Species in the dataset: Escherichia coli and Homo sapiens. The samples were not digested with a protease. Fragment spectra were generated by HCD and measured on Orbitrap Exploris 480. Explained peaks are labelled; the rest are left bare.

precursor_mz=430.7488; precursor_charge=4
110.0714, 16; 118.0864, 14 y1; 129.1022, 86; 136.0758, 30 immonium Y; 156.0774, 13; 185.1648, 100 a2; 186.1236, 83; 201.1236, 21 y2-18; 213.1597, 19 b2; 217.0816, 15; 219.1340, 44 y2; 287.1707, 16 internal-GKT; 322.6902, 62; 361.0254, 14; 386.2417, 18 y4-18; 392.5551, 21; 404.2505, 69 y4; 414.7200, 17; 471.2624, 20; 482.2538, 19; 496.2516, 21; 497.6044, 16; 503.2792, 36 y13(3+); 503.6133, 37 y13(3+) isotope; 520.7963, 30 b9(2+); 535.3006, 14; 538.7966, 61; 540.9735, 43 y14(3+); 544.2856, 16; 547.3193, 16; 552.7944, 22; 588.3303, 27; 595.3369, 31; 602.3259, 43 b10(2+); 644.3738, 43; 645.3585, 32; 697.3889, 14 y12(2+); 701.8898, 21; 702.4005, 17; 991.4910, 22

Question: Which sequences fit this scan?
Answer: VINKERKGDYLGKTV
Reliability: near certain

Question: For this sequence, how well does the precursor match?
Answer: Calculated m/z: 430.7493; error: -1.1 ppm.

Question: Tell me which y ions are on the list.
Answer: y1, y2, y4, y12, y13 and y14.